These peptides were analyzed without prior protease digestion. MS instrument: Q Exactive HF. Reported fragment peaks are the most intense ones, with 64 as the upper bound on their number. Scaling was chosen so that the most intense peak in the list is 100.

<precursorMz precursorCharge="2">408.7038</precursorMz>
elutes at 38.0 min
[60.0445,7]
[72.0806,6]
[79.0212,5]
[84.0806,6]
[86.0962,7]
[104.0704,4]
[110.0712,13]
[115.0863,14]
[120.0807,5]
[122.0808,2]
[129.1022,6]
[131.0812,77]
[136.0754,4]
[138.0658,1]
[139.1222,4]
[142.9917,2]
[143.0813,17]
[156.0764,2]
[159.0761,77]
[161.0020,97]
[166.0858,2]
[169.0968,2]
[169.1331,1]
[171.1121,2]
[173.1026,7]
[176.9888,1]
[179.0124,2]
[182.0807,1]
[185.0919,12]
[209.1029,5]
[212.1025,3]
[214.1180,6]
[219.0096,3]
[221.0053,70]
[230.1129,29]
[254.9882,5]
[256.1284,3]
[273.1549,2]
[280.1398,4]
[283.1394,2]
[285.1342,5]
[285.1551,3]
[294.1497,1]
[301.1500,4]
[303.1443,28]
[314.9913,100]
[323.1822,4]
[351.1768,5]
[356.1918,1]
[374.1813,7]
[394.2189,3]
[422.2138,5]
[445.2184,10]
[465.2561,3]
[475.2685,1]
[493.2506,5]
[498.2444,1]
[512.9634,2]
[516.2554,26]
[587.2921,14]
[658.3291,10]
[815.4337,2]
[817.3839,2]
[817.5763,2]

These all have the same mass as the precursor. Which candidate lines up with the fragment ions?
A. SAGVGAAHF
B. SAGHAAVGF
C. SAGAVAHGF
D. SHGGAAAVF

A (SAGVGAAHF). In terms of matched b and y ions, the counts are 6 for A, 3 for B, 3 for C and 1 for D.

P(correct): 98%
Fragment annotation: a1 = 60.0445, V immonium = 72.0806, H immonium = 110.0712, F immonium = 120.0807, a2 = 131.0812, b2 = 159.0761, y1 = 166.0858, int(GVG) = 214.1180, int(AAH) = 280.1398, y2-18 = 285.1342, int(AGVG) = 285.1551, y2 = 303.1443, y3 = 374.1813, y4 = 445.2184, y7 = 658.3291